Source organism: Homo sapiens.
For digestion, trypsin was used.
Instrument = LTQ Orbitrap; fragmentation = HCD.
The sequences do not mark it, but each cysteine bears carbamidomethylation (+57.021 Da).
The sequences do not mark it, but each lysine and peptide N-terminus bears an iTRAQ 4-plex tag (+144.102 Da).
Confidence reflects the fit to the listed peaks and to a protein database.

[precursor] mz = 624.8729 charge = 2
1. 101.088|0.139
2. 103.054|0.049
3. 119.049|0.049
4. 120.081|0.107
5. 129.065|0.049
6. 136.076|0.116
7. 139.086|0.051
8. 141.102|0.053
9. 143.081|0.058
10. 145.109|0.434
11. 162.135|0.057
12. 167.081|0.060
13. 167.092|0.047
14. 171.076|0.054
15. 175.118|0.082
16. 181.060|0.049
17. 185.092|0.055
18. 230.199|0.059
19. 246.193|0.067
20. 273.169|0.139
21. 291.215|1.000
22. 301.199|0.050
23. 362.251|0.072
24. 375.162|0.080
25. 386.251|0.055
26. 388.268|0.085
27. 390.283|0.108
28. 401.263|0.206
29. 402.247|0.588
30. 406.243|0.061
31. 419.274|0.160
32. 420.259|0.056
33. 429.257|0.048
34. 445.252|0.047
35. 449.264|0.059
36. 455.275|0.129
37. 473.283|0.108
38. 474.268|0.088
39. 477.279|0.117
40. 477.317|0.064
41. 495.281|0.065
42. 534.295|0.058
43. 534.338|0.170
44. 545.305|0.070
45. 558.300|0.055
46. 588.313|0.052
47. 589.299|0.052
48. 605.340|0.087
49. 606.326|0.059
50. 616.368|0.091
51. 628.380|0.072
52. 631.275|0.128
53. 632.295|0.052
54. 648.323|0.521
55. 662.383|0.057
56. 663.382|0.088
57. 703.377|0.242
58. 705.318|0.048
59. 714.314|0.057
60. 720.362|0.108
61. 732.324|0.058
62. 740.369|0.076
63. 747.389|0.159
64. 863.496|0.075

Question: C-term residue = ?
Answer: K, that is, lysine.

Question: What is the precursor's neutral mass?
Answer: Using (m/z − 1.00728) × 2, the mass is 1247.731 Da.

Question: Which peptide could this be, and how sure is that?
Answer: QISLEGSVK, 0.99

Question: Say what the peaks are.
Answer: 291.215 y1; 390.283 y2; 477.317 y3; 534.338 y4; 663.382 y5; 863.496 y7; 273.169 b1; 386.251 b2; 473.283 b3; 455.275 b3-H2O; 616.368 parent-NH3^2; 145.109 intact tag

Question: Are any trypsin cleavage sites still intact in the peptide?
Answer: None were missed.

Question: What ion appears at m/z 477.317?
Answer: That peak, m/z 477.317, is y3: the last 3 residues (SVK), charge 1+.